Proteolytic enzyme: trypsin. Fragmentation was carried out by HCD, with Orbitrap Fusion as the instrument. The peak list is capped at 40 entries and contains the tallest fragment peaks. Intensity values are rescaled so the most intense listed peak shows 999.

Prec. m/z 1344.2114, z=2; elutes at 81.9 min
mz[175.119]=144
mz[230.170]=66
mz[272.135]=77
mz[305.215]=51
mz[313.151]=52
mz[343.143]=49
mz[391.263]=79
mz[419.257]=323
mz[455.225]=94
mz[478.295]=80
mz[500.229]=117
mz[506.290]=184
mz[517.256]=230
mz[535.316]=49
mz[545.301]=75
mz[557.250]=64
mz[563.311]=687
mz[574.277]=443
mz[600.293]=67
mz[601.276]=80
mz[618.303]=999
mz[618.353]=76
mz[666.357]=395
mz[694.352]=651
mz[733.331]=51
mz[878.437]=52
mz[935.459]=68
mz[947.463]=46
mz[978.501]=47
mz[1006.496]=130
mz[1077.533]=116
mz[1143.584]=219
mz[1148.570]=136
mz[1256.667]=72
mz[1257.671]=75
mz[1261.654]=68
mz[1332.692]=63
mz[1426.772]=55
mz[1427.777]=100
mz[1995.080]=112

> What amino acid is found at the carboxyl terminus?
R (arginine).

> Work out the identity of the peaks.
175.119 is y1 +R, 517.256 is y4 +PMN, 618.303 is y5 +T, 733.331 is y6 +D, 947.463 is y8 +TL, 1143.584 is y10 +PV, 1256.667 is y11 +L, 1426.772 is y13 +AV, 419.257 is b1 +[+304.2071]-N, 506.290 is b2 +S, 563.311 is b3 +G, 694.352 is b4 +M, 878.437 is b6 +PS, 935.459 is b7 +G, 1006.496 is b8 +A, 1077.533 is b9 +A, 1148.570 is b10 +A, 1261.654 is b11 +I, 1332.692 is b12 +A, 272.135 is y2-NH3, 500.229 is y4-NH3, 600.293 is y5-H2O, 601.276 is y5-NH3, 545.301 is b3-H2O, 391.263 is a1, 478.295 is a2, 535.316 is a3, 666.357 is a4, 978.501 is a8, 313.151 is int PSGA, 343.143 is int PMN, 455.225 is int PSGAAA, 305.215 is whole tag, 1257.671 is y11 13C

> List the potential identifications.
1. [+304.2071]-NSGMPSGAAAIAVLPVTLDTPMNR (0.99)

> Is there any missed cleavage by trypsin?
Missed sites: 0.

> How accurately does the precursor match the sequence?
Theoretical m/z 1344.2126; mass error -0.9 ppm.

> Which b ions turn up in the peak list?
b1, b2, b3, b4, b6, b7, b8, b9, b10, b11 and b12.

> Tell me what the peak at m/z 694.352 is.
At m/z 694.352: b4, corresponding to the first 4 residues (NSGM), charge 1+.